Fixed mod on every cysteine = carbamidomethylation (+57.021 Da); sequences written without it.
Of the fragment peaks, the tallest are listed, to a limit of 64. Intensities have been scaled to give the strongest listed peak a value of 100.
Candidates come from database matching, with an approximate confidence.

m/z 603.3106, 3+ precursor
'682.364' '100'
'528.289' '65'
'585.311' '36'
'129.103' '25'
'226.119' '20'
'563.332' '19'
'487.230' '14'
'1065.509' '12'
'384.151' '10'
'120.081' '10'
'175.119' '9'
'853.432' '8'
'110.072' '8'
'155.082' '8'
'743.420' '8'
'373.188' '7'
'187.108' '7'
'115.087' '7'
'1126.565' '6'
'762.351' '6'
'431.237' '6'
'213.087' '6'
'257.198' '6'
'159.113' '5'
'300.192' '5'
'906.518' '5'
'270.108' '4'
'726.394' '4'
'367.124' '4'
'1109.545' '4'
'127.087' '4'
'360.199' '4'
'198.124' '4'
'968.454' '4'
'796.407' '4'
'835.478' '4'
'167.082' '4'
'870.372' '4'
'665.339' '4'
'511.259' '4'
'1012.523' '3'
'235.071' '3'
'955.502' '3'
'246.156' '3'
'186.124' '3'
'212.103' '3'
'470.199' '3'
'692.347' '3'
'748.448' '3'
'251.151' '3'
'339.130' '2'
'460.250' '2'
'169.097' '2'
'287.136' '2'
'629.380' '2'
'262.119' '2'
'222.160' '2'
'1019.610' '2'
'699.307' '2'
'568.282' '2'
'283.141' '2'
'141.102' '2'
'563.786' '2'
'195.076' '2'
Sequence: KKPQFNPN[+0.9840]GNPGPANAR, 99%
Chemical formula: C78H122N26O24
Error: -1.4 ppm
Cleavages seen: 13 of 16
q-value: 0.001
Precursor neutral mass: 1806.910 Da
Order not fixed by the main ion series: P3-F5
Peak assignments:
mz,ion
175.119,y1
246.156,y2
360.199,y3
431.237,y4
528.289,y5
585.311,y6
682.364,y7
796.407,y8
853.432,y9
968.454,y10
1065.509,y11
257.198,b2
129.103,b2++
629.380,b5
743.420,b6
955.502,b8
1012.523,b9
1126.565,b10
563.786,b10++
511.259,y5-NH3
568.282,y6-NH3
665.339,y7-NH3
726.394,b6-NH3
1109.545,b10-NH3
127.087,internal-PG-CO
141.102,internal-PA-CO
155.082,internal-PG
169.097,internal-PA
198.124,internal-PQ-CO
212.103,internal-NP
213.087,internal-PN[+0.9840]
226.119,internal-PQ
262.119,internal-FN
270.108,internal-PN[+0.9840]G
283.141,internal-PAN
373.188,internal-PQF
384.151,internal-NPN[+0.9840]G
487.230,internal-PQFN
699.307,internal-PQFNPN[+0.9840]
120.081,immonium F

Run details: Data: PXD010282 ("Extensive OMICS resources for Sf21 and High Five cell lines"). Species in the dataset: Spodoptera frugiperda and Trichoplusia ni. Protease for the digest: trypsin. Multiply charged fragments may be listed at their singly charged m/z, since the data were charge-deconvoluted.